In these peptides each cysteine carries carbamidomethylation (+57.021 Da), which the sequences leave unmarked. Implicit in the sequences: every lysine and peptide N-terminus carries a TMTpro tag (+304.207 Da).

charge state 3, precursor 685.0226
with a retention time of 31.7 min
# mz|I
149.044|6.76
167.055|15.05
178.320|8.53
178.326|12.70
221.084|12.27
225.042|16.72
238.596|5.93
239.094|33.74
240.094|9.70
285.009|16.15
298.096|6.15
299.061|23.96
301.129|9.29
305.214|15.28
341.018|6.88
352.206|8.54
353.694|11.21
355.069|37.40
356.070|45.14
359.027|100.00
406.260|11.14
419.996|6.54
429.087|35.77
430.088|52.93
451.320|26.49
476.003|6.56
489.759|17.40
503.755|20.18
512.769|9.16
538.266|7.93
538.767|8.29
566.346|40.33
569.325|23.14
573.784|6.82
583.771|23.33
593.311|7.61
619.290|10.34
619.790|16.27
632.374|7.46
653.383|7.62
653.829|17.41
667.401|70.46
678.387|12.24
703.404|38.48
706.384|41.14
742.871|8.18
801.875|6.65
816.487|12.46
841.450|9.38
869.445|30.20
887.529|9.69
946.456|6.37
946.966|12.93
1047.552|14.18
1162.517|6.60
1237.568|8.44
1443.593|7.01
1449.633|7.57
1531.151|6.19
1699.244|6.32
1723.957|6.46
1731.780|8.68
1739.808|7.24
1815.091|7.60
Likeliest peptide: TYHYHCALHDK [99%]
Explained intensity: 34%; Cleavages seen: 10 of 10; Protein: PHD finger protein 6 (PHF6, Q8IWS0); Location: 102-112; Organism: Homo sapiens; Residues whose order the peaks leave open: none
Ions assigned: b3 (706.38), y2 (566.35), y3 (703.40), b4 (869.45), y1 (451.32), b6(2+) (583.77), b2 (569.33), b5(2+) (503.76), cleaved tag (305.21), y6 (1047.55), y4 (816.49), a3 (678.39), b3(2+) (353.69), b1 (406.26), b7(2+) (619.29), y5 (887.53), a4 (841.45), y3(2+) (352.21), b7 (1237.57), y9(2+) (742.87), b10(2+) (801.88)

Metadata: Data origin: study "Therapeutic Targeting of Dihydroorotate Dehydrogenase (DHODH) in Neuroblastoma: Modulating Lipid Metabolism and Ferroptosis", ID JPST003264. The sample comes from Homo sapiens. Digestion was done with trypsin. Spectra from Orbitrap Fusion Lumos, fragmentation method HCD.